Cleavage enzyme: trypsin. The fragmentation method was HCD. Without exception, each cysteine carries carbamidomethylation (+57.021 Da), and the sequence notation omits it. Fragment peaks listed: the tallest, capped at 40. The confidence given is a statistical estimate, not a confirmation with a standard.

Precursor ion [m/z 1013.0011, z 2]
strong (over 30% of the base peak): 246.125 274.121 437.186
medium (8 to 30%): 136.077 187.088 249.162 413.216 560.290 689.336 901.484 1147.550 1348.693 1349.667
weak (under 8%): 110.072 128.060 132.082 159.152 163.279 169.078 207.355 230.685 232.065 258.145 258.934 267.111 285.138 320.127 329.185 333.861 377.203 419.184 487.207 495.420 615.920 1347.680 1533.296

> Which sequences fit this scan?
1. SWYIQSLMDLVEFHEK (0.99)

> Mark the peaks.
immonium H 110.07, immonium Y 136.08, a2 246.13, y2-H2O 258.15, int HE 267.11, b2 274.12, int FH 285.14, int IQS 329.19, y3 413.22, b3 437.19, y4 560.29, y5 689.34, y7 901.48, y9 1147.55, y11 1347.68, y11 isotope 1348.69